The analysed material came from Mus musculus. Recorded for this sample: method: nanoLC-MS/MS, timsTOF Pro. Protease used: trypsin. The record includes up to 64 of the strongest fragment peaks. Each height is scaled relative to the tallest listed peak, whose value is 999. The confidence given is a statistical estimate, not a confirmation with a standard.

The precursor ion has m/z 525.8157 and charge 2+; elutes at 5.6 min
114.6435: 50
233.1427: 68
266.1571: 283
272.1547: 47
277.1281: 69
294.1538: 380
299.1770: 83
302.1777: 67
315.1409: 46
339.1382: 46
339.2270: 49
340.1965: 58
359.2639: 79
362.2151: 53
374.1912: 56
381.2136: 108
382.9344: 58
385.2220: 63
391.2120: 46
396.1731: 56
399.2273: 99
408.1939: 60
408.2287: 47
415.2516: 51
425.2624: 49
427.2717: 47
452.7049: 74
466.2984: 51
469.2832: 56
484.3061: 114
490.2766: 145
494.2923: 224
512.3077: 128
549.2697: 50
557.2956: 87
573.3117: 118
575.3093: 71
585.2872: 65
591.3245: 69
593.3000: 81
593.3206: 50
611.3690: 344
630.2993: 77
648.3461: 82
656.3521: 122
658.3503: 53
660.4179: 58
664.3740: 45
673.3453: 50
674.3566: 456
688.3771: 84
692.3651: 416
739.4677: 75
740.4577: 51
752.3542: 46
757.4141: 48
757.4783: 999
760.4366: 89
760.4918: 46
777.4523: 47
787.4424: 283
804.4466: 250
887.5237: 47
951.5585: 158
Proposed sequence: VH(+57.02)PVTTLVK
Confidence: possible, 60%
Runners-up: (+57.02)-VHPVTTLVK, unlikely, 30%
Protein: L-lactate dehydrogenase C chain (Ldhc, P00342)
Measured neutral mass: 1049.617 Da
Identified fragments, assuming the first: a2 at 266.16 | b2 at 294.15 | y3 at 359.26 | b3 at 391.21 | int(VTTL) at 415.25 | b4 at 490.28 | int(PVTTL) at 512.31 | b5-H2O at 573.31 | b5 at 591.32 | y6 at 660.42 | a6 at 664.37 | b6-H2O at 674.36 | b6 at 692.37 | y7-H2O at 739.47 | y7-NH3 at 740.46 | y7 at 757.48 | b7-H2O at 787.44 | y8 at 951.56